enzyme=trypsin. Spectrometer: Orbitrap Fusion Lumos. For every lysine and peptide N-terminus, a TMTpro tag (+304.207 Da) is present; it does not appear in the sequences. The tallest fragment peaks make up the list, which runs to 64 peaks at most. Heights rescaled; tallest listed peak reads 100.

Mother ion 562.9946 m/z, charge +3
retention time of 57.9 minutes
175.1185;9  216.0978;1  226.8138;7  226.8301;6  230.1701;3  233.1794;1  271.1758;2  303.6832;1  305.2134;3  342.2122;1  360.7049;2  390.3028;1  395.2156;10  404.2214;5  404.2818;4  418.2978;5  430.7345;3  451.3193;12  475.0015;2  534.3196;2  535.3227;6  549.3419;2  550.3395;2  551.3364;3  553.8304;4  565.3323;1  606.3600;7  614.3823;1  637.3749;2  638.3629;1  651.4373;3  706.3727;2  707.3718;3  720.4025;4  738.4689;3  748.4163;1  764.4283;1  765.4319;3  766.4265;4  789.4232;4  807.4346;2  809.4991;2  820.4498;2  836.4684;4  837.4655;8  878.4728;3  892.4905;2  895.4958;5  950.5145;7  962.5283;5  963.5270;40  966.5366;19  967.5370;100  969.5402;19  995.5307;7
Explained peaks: 451.3193 -> y_1 +K; 651.4373 -> y_3 +SL; 738.4689 -> y_4 +S; 809.4991 -> y_5 +A; 404.2818 -> b_1 +V; 535.3227 -> b_2 +M; 606.3600 -> b_3 +A; 720.4025 -> b_4 +N; 807.4346 -> b_5 +S; 878.4728 -> b_6 +A; 789.4232 -> b_5-H2O; 305.2134 -> intact tag
Possible peptides:
  VMANSAASSLK	0.90
PTMs: only the fixed ones
Molecular formula: C60[13C]14H129N15[15N]4O22S
Monoisotopic mass: 1685.9631 Da
Mass error: -0.7 ppm
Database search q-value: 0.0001
Stretches of unproven order: S9-L10